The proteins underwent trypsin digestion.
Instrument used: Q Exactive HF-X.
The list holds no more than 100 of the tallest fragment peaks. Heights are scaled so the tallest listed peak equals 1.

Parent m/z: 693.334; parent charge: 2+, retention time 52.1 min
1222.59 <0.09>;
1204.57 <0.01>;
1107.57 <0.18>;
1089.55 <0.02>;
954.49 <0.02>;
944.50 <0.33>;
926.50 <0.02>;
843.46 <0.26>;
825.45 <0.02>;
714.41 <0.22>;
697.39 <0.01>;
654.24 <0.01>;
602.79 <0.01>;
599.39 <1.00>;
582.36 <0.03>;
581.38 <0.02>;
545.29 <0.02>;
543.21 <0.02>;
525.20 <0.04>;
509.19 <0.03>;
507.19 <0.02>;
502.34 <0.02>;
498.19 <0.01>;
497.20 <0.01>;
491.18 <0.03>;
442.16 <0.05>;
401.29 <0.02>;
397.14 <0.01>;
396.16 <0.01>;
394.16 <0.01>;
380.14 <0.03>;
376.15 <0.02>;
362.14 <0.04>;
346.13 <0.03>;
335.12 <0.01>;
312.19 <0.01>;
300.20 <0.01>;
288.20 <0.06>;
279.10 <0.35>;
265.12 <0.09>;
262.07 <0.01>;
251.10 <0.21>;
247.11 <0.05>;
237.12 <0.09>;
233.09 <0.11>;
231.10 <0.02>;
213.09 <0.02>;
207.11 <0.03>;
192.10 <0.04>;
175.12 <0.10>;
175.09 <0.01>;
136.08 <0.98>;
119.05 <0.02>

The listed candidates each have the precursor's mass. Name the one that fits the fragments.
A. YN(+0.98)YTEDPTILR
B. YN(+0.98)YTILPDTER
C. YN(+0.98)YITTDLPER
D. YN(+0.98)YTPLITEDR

(A)
Number of matched b and y ions: 14 for A, 8 for B, 6 for C and 8 for D.

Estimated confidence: confident, 99%
Peak labels: 175.12: y1, 288.20: y2, 401.29: y3, 502.34: y4, 599.39: y5, 300.20: y5++, 714.41: y6, 843.46: y7, 944.50: y8, 1107.57: y9, 1222.59: y10, 279.10: b2, 442.16: b3, 543.21: b4, 581.38: y5-H2O, 582.36: y5-NH3, 697.39: y6-NH3, 825.45: y7-H2O, 1089.55: y9-H2O, 545.29: y9-H2O++, 602.79: y10-H2O++, 262.07: b2-NH3, 525.20: b4-H2O, 654.24: b5-H2O, 251.10: a2, 213.09: internal DP, 231.10: internal TE, 237.12: internal YT-CO, 247.11: internal YT-H2O, 265.12: internal YT, 312.19: internal PTI, 346.13: internal TED, 362.14: internal N(+0.98)YT-H2O, 376.15: internal YTE-H2O, 380.14: internal N(+0.98)YT, 394.16: internal YTE, 509.19: internal N(+0.98)YTE, 136.08: Imm-Y